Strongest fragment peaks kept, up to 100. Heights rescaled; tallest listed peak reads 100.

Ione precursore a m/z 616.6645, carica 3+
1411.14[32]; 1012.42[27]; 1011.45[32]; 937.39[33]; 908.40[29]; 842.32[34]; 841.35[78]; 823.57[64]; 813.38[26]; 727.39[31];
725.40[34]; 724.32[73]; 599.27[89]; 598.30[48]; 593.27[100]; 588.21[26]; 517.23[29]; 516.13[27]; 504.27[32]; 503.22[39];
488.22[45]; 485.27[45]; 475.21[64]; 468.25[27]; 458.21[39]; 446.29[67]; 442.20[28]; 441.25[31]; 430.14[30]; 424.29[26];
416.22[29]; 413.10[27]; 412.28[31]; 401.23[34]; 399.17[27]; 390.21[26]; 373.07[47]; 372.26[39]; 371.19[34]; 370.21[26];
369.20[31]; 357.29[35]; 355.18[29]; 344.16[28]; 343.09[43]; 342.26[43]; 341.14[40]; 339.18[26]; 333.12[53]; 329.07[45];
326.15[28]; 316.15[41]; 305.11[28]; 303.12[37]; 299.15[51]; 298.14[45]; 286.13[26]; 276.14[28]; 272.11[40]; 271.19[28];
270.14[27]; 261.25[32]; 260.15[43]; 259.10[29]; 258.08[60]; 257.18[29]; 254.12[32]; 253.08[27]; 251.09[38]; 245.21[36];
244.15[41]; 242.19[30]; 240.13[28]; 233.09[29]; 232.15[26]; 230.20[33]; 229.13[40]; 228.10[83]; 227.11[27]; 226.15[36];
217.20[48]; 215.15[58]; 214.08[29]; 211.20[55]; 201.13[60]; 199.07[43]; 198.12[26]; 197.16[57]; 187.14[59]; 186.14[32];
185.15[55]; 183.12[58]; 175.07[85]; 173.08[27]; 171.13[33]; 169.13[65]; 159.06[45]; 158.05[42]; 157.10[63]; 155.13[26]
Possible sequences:
1. ELREQANVALMFLTGR, probability 99%
Elemental formula: C80H134N24O24S; Calculated mass: 1846.9724 Da; Share of listed intensity explained: 21%; Bonds covered: 11 of 15; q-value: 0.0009; Protein: Aerobic respiration control protein ArcA (arcA, P0A9Q3); Protein positions: 68-83; Species: Escherichia coli; Observed mass: 1846.972 Da
Annotated peaks: 175.07 is y1, 232.15 is y2, 333.12 is y3, 446.29 is y4, 593.27 is y5, 724.32 is y6, 908.40 is y8, 399.17 is b3, 727.39 is b6, 841.35 is b7, 1011.45 is b9, 157.10 is y1-H2O, 214.08 is y2-H2O, 215.15 is a2, 371.19 is a3, 813.38 is a7, 842.32 is b7 M+1

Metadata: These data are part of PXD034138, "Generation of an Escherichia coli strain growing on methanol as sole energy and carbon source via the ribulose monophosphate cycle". Source species: Escherichia coli. Sample conditions: material: cells. The protein sample was treated with trypsin for digestion. Which instrument? Orbitrap Fusion Lumos. The fragment scans are low resolution (about ±0.5 m/z).